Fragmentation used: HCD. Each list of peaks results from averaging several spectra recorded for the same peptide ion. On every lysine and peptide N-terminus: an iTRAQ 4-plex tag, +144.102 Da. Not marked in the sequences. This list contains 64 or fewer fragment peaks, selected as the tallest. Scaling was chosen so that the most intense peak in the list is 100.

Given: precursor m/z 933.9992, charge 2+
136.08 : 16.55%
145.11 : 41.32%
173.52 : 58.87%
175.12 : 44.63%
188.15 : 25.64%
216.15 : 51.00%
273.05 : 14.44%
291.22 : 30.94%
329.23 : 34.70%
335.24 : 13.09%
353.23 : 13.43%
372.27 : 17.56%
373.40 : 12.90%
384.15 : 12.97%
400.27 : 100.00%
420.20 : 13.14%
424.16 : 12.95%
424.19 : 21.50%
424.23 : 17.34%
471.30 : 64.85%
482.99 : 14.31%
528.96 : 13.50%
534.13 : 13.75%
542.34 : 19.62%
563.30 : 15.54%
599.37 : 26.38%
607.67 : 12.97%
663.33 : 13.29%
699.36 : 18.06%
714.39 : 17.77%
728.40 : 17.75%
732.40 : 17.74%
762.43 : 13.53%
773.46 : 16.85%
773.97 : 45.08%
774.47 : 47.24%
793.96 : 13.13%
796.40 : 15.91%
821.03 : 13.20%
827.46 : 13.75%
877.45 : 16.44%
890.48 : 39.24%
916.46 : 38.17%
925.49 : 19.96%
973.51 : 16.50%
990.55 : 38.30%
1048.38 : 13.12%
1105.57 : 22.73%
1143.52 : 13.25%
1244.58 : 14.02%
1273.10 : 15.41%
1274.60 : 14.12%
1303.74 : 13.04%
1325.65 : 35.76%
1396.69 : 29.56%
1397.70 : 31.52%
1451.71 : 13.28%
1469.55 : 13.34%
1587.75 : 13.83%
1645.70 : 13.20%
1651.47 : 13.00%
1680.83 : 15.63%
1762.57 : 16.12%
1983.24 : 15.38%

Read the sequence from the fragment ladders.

Precursor m/z 933.9992, charge 2+, neutral mass 1865.984 Da.

y-ion series, C-terminus onward, starting at 19.018 (water plus a proton):
y1 175.12: +156.10 = R
y? 990.55: +815.43 = an unassigned stretch
y? 1325.65: +335.10 = an unassigned stretch
y? 1396.69: +71.04 = A
Remaining mass between the last y ion and MH+: 470.30 = an unassigned stretch

Starting from a proton (1.007), the b series reads from the N-terminus:
b1 216.15: +215.14 = A with the terminal +144.10
b2 329.23: +113.08 = L/I
b3 400.27: +71.04 = A
b4 471.30: +71.03 = A
b5 542.34: +71.04 = A
b6 599.37: +57.03 = G
b7 762.43: +163.06 = Y
b8 877.45: +115.02 = D
b10 1105.57: +228.12 = perhaps D + L/I, or E + V (order unknown)

Given the precursor mass, the b ion at 1105.57 and the y ion at 175.12 break bonds that are 587.31 apart: an unassigned stretch

Partial sequence: ALAAAGYD[gap 228.12][gap 587.31]R. Leu and Ile weigh the same, so both are written L.

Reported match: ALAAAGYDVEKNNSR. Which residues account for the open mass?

228.12 = VE (calculated 228.111)
587.31 = K[iTRAQ4plex]NNS (calculated 587.315)
Calculated mass 1865.984 Da; observed 1865.984 Da.

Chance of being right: 99%
Fragment matches: Y immonium at 136.08; cleaved tag at 145.11; y1 at 175.12; a1 at 188.15; b1 at 216.15; b2 at 329.23; a3 at 372.27; b3 at 400.27; b4 at 471.30; b5 at 542.34; b6 at 599.37; y10++ at 663.33; b7 at 762.43; b8 at 877.45; precursor-NH3++ at 925.49; y7-NH3 at 973.51; y7 at 990.55; b10 at 1105.57; y10 at 1325.65; y11 at 1396.69; y11 isotope at 1397.70